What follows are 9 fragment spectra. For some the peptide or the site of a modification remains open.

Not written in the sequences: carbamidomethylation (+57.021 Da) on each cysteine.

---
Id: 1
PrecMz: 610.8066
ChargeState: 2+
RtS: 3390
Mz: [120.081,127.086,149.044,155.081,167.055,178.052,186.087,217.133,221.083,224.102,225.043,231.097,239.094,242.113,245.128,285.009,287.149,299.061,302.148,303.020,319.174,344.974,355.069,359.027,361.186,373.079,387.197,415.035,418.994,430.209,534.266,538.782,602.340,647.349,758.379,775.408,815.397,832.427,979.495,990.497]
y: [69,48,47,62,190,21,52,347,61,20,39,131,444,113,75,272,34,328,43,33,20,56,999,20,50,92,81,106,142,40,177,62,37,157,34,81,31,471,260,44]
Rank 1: unidentified

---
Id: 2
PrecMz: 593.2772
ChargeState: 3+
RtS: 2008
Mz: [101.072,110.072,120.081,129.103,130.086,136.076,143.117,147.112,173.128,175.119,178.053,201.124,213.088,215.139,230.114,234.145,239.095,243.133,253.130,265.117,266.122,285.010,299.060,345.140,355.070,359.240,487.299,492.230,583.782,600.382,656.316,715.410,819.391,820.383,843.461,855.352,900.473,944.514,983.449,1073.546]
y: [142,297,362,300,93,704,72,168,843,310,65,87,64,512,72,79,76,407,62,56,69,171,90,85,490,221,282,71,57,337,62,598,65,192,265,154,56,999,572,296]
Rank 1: none found

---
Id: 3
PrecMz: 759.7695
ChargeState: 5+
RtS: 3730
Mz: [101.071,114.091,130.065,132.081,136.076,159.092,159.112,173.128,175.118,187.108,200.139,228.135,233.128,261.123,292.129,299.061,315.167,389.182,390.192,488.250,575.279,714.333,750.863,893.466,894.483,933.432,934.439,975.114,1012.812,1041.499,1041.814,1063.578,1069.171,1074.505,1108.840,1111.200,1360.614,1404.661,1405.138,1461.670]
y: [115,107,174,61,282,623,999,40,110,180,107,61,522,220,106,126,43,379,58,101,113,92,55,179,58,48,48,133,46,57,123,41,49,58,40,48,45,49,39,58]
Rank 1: no peptide assigned

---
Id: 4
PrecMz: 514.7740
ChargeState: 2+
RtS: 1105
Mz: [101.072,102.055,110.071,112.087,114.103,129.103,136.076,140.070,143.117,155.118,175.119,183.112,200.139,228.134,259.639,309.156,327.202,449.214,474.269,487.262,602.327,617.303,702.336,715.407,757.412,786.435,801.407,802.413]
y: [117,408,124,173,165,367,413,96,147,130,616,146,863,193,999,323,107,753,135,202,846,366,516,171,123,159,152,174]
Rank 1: not identified

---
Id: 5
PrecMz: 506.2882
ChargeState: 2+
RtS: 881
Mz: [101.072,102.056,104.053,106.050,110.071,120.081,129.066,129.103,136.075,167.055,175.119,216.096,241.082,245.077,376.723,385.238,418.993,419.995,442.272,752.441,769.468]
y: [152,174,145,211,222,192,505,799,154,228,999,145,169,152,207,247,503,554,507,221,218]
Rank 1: unknown

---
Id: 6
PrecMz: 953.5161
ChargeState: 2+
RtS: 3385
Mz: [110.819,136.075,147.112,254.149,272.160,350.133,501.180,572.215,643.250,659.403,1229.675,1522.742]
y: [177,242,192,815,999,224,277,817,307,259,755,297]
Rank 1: IGTIYEGASNIQLNTIAK [low]
Ion assignments: [(136.075, "imm. Y"), (147.112, "y1"), (254.149, "b3-H2O"), (272.160, "b3"), (350.133, "int(YEG)"), (659.403, "y6"), (1229.675, "y12")]

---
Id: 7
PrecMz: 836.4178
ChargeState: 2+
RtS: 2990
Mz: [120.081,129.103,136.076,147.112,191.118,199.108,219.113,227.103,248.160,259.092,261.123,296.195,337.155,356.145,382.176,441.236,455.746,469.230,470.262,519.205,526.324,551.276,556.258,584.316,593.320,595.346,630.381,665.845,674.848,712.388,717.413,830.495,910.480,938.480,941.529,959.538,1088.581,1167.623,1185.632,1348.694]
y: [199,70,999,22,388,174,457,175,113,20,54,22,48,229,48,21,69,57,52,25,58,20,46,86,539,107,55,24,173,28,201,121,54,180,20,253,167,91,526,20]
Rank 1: not identified

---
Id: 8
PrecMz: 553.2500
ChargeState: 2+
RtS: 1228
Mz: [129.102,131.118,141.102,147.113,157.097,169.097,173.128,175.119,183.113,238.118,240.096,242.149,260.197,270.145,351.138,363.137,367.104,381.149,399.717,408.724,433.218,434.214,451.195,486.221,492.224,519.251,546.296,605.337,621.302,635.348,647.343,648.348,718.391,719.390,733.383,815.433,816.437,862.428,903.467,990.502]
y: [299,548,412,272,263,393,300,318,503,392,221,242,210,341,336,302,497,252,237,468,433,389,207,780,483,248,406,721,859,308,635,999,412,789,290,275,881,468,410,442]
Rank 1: unassigned

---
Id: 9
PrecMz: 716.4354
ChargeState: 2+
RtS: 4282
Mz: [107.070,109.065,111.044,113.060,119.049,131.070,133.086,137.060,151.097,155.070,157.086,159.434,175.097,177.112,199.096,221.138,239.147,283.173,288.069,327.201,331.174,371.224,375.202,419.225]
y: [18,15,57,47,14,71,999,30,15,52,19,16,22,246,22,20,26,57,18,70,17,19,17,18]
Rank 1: no peptide assigned

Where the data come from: In terms of species, the sample is from Homo sapiens. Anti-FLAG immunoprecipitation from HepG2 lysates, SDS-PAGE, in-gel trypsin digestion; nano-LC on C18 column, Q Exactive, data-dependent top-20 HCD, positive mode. Experimental condition: strain: HepG2; material: cells; genotype: FLAG-tagged Fam20C overexpression; extract: anti-FLAG immunoprecipitation, in-gel digest. The proteins had been digested by trypsin. Acquired on Q Exactive with HCD.